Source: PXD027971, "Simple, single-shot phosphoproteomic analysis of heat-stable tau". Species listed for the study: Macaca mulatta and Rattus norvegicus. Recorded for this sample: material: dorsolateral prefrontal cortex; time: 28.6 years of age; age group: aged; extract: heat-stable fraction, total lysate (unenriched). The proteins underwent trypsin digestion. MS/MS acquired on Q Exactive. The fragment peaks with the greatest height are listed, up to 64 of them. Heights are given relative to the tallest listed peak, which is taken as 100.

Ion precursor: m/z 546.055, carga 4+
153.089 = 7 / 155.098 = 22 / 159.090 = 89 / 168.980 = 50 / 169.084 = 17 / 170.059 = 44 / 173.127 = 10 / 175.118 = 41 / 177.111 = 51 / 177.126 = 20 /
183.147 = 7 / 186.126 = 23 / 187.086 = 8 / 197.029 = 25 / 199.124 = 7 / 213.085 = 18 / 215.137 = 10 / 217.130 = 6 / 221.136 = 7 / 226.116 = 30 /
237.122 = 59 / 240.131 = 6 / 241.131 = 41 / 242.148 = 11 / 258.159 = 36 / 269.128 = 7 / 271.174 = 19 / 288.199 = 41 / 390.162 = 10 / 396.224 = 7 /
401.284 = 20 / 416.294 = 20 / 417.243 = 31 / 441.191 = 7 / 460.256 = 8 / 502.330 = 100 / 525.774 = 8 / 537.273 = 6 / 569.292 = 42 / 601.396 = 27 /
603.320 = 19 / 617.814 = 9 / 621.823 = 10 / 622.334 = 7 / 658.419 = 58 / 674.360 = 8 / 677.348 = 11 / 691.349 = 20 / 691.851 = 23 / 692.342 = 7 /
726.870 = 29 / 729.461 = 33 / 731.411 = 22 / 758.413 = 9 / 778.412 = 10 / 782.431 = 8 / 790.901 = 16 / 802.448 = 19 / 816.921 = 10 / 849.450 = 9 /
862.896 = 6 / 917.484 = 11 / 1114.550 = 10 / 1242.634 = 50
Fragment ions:
m/z 175.12: y1 +R
m/z 288.20: y2 +L
m/z 401.28: y3 +L
m/z 502.33: y4 +T
m/z 601.40: y5 +V
m/z 658.42: y6 +G
m/z 729.46: y7 +A
m/z 460.26: b8^2
m/z 525.77: b9^2 +M
m/z 569.29: b10^2 +S
m/z 617.81: b11^2 +P
m/z 691.35: b12^2 +F
m/z 726.87: b13^2 +A
m/z 790.90: b15^2 +AG
m/z 271.17: y2-17
m/z 691.85: y13-17^2
Likeliest peptide: RKDTPALHMSPFAAGVTLLR
Confidence in the match: near certain
Formula: C97H161N29O26S
Monoisotopic mass: 2180.1888 Da
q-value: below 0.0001
Protein: Protein phosphatase 1 regulatory subunit 17 (PPP1R17, G7MLJ2)
Taxon: Macaca mulatta
Stretches of unproven order: R1-H8